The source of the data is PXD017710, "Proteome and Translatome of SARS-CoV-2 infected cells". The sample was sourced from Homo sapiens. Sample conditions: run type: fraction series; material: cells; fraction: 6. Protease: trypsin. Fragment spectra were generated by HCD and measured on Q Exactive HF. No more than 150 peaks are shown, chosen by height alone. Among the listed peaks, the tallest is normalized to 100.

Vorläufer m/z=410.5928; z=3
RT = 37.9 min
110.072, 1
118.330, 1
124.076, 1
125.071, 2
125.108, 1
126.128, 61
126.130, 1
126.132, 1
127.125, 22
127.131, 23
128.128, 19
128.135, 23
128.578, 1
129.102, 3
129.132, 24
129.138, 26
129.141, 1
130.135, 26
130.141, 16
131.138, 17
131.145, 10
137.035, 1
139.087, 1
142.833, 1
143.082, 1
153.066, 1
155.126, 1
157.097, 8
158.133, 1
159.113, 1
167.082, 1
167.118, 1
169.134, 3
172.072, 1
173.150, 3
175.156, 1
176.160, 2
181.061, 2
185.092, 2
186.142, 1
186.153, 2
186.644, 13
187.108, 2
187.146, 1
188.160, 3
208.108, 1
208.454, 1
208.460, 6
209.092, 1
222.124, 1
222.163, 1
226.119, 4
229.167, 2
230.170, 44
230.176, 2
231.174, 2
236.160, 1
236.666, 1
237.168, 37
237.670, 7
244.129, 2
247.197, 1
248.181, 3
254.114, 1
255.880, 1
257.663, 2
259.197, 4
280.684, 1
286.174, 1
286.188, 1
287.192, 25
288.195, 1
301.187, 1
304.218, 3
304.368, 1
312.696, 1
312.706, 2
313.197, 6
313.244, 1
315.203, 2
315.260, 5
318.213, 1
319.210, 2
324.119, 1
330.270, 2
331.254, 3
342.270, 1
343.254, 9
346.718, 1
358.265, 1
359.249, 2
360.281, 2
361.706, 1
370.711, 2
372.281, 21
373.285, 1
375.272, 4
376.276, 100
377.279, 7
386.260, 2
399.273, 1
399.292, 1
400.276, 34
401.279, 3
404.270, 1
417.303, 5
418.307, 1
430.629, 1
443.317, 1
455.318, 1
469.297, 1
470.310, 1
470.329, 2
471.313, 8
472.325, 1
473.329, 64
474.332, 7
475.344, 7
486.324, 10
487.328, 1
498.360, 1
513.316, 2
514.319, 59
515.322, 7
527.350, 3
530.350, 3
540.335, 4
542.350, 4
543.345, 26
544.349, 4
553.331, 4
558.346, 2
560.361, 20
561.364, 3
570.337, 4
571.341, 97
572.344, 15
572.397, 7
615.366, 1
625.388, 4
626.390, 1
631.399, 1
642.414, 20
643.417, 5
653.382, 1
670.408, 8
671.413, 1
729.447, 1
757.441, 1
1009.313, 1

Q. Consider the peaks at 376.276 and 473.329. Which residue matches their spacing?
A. The gap is 97.053, which matches proline (P), residue mass 97.053.

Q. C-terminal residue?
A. K, lysine.

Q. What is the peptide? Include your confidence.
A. (tmt)-GINGVSPK(tmt) [99%]

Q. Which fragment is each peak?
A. reporter at 126.128; reporter at 126.130; reporter at 126.132; reporter at 127.125; reporter at 127.131; reporter at 128.128; reporter at 128.135; int GV-CO at 129.102; reporter at 129.132; reporter at 129.138; reporter at 129.141; reporter at 130.135; reporter at 130.141; reporter at 131.138; reporter at 131.145; int GV at 157.097; int VS-CO at 159.113; int SP-H2O at 167.082; int NG at 172.072; int SP at 185.092; int VS at 187.108; int GVS-H2O at 226.119; cleaved tag at 230.170; cleaved tag 13C at 231.174; y2++ at 237.168; y2++ 13C at 237.670; int GVS at 244.129; a1 at 259.197; y3++ at 280.684; b1 at 287.192; b1 13C at 288.195; y1-H2O at 358.265; y1-NH3 at 359.249; a2 at 372.281; a2 13C at 373.285; y1 at 376.276; y1 13C at 377.279; b2 at 400.276; b2 13C at 401.279; y2-H2O at 455.318; y2 at 473.329; y2 13C at 474.332; a3 at 486.324; a3 13C at 487.328; b3 at 514.319; b3 13C at 515.322; y3-H2O at 542.350; a4 at 543.345; a4 13C at 544.349; b4-H2O at 553.331; y3 at 560.361; y3 13C at 561.364; b4 at 571.341; b4 13C at 572.344; a5 at 642.414; a5 13C at 643.417; b5-NH3 at 653.382; b5 at 670.408; b5 13C at 671.413; a6 at 729.447; b6 at 757.441

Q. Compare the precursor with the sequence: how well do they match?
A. Computed m/z 410.5921, giving +1.7 ppm error.